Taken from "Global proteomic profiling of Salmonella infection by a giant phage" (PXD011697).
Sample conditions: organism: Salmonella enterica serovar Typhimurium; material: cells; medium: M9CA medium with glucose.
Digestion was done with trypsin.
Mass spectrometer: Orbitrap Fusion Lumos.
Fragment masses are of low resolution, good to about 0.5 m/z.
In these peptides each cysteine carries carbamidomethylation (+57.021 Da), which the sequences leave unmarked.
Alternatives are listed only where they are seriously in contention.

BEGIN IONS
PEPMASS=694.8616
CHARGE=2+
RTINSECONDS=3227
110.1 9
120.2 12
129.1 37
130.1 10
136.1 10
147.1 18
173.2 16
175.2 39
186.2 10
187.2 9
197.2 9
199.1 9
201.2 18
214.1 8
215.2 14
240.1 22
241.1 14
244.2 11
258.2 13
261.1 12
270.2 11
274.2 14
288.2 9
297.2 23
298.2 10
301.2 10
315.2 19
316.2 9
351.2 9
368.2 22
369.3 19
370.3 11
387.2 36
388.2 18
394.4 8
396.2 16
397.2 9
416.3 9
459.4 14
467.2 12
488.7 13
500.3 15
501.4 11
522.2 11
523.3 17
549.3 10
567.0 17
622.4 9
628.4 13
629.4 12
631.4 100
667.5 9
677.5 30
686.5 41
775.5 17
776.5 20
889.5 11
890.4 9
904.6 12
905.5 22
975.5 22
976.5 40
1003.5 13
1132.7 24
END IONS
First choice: EQGVAEFKLPDR
Match confidence: very high, 99%
Modified residues: none | Chemical formula: C61H97N17O20 | Monoisotopic mass: 1387.7096 Da | Error: -0.7 ppm | Explained intensity: 26% | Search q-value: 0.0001 | Precursor neutral mass: 1387.709 Da
Explained peaks: y1 (175.2), y3 (387.2), y4 (500.3), y5 (628.4), y6 (775.5), y7 (904.6), y8 (975.5), b2 (258.2), b3 (315.2), b8 (889.5), b2-H2O (240.1), b3-H2O (297.2), b4-H2O (396.2), b5-H2O (467.2), F immonium (120.2)